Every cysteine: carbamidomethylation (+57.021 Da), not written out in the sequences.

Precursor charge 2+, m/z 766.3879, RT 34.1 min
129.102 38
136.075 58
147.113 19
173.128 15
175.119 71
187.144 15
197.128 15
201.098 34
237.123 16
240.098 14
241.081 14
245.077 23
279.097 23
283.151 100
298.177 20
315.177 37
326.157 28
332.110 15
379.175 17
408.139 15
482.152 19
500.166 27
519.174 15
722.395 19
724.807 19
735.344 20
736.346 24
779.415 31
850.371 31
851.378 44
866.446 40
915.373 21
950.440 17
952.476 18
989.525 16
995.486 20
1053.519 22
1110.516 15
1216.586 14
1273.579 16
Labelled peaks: y1-H2O = 129.102, Y immonium = 136.075, y1 = 147.113, a2 = 187.144, b2-H2O = 197.128, b3-H2O = 298.177, y9 = 952.476, y10-CH4SO = 989.525, y10 = 1053.519, y11 = 1216.586
Potential peptides:
* LTTYTTLM[+15.9949]QASTGK (fairly confident)
Chemical formula: C65H110N16O24S
Calculated mass: 1530.7600 Da
Precursor error: +0.8 ppm
Precursor neutral mass: 1530.761 Da
Order taken from the database: L1-T3, T6-G13

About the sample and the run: The sample: organism: Meandrina meandrites; material: coral nubbin (tissue with skeleton). Protease for the digest: trypsin. The instrument in this experiment was Orbitrap Fusion Lumos.